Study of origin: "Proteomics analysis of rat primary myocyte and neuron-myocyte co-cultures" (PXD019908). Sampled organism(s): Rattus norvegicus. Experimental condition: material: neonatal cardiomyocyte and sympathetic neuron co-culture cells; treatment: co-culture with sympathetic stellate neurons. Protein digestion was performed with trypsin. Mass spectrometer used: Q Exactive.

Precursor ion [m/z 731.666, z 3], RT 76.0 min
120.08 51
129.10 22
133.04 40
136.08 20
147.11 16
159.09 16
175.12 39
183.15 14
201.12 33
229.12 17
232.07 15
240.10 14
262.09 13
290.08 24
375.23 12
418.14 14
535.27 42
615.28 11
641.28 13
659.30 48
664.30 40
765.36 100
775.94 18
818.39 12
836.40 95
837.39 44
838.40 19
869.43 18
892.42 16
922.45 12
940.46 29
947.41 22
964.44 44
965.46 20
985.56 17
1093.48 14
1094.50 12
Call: FSWHTPLAC(cam)EQATEC(cam)TVR, probability 99%
Formula: C94H141N27O30S2
Bond coverage: 12 of 17
From protein: Cation-independent mannose-6-phosphate receptor (Igf2r, G3V824)
Location: 1629-1646
Precursor neutral mass: 2191.976 Da
Specificity: one end was not made by the enzyme
Annotation:
120.08: immonium F
133.04: immonium C(cam)
159.09: immonium W
175.12: y1
201.12: TV internal
232.07: AC(cam) internal
262.09: C(cam)T internal
290.08: C(cam)E internal
375.23: y3
418.14: C(cam)EQ internal
535.27: y4
615.28: b10(2+)
641.28: b5-18
659.30: b5
664.30: y5
765.36: y6
818.39: y14(2+)
836.40: y7
869.43: b7
922.45: b8-18
940.46: b8
947.41: y8-17
964.44: y8
1093.48: y9